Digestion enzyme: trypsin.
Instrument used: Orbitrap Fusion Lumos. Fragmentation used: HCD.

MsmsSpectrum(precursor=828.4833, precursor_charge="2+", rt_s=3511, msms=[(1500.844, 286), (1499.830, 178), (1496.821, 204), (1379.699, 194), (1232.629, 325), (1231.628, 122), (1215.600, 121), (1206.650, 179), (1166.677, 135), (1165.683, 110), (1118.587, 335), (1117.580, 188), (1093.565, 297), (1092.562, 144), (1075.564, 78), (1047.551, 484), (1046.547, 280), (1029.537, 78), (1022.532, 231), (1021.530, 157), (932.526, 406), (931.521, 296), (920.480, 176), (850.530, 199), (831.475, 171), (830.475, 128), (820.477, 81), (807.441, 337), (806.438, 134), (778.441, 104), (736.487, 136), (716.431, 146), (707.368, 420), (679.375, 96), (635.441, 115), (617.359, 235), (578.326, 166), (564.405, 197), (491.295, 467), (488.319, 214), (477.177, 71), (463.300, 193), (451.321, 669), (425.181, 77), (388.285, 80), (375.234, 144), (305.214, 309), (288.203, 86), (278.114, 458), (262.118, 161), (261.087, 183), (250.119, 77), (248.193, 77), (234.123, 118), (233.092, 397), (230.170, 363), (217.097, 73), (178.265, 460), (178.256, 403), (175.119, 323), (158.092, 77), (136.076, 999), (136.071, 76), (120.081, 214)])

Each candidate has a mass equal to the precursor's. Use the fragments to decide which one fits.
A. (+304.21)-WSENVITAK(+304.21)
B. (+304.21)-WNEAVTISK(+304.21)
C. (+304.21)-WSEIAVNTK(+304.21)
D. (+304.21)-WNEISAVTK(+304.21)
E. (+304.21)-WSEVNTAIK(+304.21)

Option E, (+304.21)-WSEVNTAIK(+304.21). Counting the matched b and y ions gives 7 for A, 3 for B, 5 for C, 3 for D and 13 for E.

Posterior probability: 0.99
Peak annotations: whole tag (305.214) | y1 (451.321) | a1 (463.300) | b1 (491.295) | y2 (564.405) | b2 (578.326) | y3 (635.441) | a3 (679.375) | b3 (707.368) | y4 (736.487) | a4 (778.441) | b4 (806.438) | y5 (850.530) | b5 (920.480) | b6 (1021.530) | b7 (1092.562) | y8 (1165.683) | y8 13C (1166.677)